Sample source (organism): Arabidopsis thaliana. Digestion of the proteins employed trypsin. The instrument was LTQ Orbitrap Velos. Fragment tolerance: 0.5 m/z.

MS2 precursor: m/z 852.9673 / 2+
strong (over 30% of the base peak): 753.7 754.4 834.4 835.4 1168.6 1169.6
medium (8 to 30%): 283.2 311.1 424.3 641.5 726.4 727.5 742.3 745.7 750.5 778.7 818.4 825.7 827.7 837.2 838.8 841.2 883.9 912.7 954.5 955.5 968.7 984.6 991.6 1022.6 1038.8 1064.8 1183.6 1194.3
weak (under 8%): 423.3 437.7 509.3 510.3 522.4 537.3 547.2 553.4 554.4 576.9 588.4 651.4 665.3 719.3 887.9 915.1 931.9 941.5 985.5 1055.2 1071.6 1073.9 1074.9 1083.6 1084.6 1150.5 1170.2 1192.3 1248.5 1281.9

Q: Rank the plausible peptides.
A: YFLLPSPWLVQWR
Probability: 99%
Runners-up: nothing close

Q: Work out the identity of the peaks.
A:
mz,ion
283.2,a2
311.1,b2
424.3,b3
509.3,a4
537.3,b4
588.4,y4
641.5,y10 2+
818.4,b7
984.6,y7
985.5,y7 isotope
1071.6,y8
1168.6,y9
1169.6,y9 isotope
1281.9,y10